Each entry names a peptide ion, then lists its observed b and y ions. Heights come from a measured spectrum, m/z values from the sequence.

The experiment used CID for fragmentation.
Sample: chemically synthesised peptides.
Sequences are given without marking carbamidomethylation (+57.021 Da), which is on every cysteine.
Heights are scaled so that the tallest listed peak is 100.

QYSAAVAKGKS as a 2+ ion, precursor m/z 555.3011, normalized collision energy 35
291.1663	10	y3
292.1292	10	b2
409.7402	10	y9^2
419.2613	15	y4
438.7323	10	b9^2
450.1983	10	b4
490.2984	40	y5
491.2718	15	y10^2
502.7798	100	b10^2
521.2354	5	b5
589.3668	20	y6
620.3038	5	b6
660.4039	25	y7
691.3409	5	b7
731.4410	10	y8
818.4730	30	y9
819.4359	20	b8

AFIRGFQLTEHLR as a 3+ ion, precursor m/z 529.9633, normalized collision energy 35
175.1190	9	y1
213.1346	9	y3^2
219.1128	11	b2
244.6526	2	b4^2
277.6559	2	y4^2
288.2030	14	y2
328.1797	17	y5^2
346.6976	4	b6^2
384.7218	12	y6^2
410.7269	15	b7^2
425.2619	44	y3
448.7511	4	y7^2
467.2689	11	b8^2
488.2980	7	b4
522.2853	2	y8^2
545.3195	3	b5
550.7960	4	y9^2
554.3045	59	y4
582.3140	3	b10^2
628.8466	16	y10^2
650.8435	21	b11^2
655.3522	100	y5
685.3886	84	y11^2
692.3879	15	b6
707.3855	13	b12^2
758.9228	16	y12^2
768.4363	37	y6
820.4464	48	b7
896.4948	2	y7
933.5305	16	b8
1034.5781	2	b9
1163.6207	4	b10

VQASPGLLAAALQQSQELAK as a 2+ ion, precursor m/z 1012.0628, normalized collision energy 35
299.1714	2	b3
331.2340	6	y3
386.2034	6	b4
460.2766	13	y4
483.2562	2	b5
540.2776	3	b6
588.3351	9	y5
593.8250	2	y11^2
629.3435	2	y12^2
653.3617	11	b7
675.3672	29	y6
685.8856	2	y13^2
742.4276	3	y14^2
766.4457	21	b8
770.9383	5	y15^2
803.4258	33	y7
819.4647	100	y16^2
837.4828	26	b9
862.9807	16	y17^2
898.4993	22	y18^2
908.5200	34	b10
931.4843	52	y8
962.5286	11	y19^2
979.5571	48	b11
1044.5684	58	y9
1092.6411	26	b12
1115.6055	79	y10
1186.6426	69	y11
1220.6997	57	b13
1257.6797	78	y12
1348.7583	16	b14
1370.7638	49	y13
1435.7904	7	b15
1483.8479	5	y14
1540.8694	6	y15
1563.8489	11	b16
1637.9221	51	y16
1692.8915	10	b17
1724.9541	8	y17
1795.9912	7	y18
1805.9756	13	b18
1877.0127	5	b19